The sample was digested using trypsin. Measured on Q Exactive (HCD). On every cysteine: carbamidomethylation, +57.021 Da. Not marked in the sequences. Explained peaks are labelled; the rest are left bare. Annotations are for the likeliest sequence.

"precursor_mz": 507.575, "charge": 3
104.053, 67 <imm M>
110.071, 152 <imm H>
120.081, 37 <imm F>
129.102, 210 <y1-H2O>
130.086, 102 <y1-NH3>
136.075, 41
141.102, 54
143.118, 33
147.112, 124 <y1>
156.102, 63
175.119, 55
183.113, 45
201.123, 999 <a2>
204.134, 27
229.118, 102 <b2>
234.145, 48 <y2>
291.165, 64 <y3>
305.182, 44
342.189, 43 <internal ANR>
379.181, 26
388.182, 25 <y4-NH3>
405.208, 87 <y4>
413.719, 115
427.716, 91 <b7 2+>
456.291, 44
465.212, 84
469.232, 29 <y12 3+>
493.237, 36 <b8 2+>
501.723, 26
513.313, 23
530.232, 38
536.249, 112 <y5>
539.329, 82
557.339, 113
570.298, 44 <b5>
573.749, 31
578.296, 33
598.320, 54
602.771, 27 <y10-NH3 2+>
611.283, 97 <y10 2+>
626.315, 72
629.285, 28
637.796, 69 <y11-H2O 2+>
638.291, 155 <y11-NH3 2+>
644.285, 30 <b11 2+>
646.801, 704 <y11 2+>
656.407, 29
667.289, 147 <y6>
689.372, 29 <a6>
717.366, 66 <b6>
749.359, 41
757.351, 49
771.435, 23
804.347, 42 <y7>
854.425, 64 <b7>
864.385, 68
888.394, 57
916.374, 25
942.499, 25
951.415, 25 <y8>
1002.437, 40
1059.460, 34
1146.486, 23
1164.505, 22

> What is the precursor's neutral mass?
M = (m/z − 1.00728) × 3 = 1519.703 Da.

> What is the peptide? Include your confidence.
DIANRFHMMNGSK 0.99